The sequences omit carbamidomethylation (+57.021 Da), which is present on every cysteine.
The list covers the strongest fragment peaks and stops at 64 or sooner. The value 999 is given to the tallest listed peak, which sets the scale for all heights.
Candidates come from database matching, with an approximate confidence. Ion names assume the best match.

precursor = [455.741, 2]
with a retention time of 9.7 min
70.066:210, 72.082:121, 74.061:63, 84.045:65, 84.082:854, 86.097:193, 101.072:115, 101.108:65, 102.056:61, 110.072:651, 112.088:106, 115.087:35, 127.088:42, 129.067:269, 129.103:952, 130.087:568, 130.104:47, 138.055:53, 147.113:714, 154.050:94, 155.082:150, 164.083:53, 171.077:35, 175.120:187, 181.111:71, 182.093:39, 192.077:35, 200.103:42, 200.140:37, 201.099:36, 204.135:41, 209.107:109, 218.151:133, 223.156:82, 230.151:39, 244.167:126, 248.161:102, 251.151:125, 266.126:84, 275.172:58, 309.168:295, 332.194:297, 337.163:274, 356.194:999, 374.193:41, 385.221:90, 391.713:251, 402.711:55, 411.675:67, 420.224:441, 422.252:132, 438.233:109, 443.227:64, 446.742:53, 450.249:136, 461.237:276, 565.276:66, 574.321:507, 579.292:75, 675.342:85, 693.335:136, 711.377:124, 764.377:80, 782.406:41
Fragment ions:
* 356.19 = y7(2+)
* 129.10 = y1-H2O
* 84.08 = imm. K-NH3
* 147.11 = y1
* 110.07 = imm. H
* 130.09 = y1-NH3
* 574.32 = y6
* 420.22 = y9(2+)
* 332.19 = y4
* 309.17 = a4
* 461.24 = y5
* 337.16 = b4
* 129.07 = b2
* 391.71 = y8(2+)
* 86.10 = imm. L/I
* 693.34 = b8
* 450.25 = b5
* 218.15 = y2
* 422.25 = a5
* 251.15 = int. HL
* 711.38 = y7
* 101.07 = a2
* 266.13 = int. GAH
* 223.16 = int. HL-CO
* 764.38 = b9
* 579.29 = b6
* 101.11 = imm. K
* 275.17 = y3
* 130.10 = y1-H2O M+1
* 200.10 = b3
* 182.09 = b3-H2O
* 200.14 = y2-H2O
Proposed sequence: AGAHLQ(deam)GGAK
Reliability: confident, 99%
PTMs: deamidation on Q6
Calculated monoisotopic mass: 909.4668 Da
Matched intensity: 78%
Residues the ladder does not order: none

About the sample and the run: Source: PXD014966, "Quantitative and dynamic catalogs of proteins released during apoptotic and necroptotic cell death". The sample derives from Homo sapiens. The digesting enzyme was trypsin. Fragmentation by HCD.